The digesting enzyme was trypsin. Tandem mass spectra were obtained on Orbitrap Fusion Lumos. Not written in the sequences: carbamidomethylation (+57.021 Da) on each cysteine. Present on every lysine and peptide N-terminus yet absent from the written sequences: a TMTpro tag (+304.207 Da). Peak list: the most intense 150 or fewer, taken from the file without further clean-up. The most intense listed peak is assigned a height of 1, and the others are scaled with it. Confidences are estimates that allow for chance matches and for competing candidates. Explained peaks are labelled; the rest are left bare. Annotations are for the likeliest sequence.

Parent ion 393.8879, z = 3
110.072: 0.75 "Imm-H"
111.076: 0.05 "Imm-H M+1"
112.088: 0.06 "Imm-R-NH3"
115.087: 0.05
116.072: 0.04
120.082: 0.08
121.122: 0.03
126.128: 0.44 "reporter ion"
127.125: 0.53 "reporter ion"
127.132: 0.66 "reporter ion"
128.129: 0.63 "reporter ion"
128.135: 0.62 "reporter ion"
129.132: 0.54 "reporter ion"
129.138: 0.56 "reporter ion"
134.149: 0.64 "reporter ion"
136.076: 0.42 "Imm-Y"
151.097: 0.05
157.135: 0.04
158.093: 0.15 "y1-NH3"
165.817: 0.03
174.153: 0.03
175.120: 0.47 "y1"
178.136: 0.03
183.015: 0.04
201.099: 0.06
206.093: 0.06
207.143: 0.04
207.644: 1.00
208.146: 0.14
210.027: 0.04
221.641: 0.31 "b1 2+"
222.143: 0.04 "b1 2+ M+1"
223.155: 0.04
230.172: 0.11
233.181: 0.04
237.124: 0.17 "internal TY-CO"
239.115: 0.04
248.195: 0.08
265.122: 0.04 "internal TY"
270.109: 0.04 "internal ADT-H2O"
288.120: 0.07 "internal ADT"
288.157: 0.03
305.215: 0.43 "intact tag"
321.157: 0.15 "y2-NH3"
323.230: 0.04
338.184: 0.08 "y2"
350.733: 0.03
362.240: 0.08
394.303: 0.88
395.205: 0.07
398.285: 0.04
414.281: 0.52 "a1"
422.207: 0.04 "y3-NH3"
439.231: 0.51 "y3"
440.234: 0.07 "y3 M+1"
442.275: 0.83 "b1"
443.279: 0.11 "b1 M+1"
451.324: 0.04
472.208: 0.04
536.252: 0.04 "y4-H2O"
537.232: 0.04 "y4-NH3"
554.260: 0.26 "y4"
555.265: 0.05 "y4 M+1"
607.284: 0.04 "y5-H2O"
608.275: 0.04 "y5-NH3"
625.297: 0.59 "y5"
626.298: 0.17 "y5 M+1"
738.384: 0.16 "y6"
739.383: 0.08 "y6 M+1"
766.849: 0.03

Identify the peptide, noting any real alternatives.
HIADTYR, 99%

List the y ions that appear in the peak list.
y1, y2, y3, y4, y5 and y6.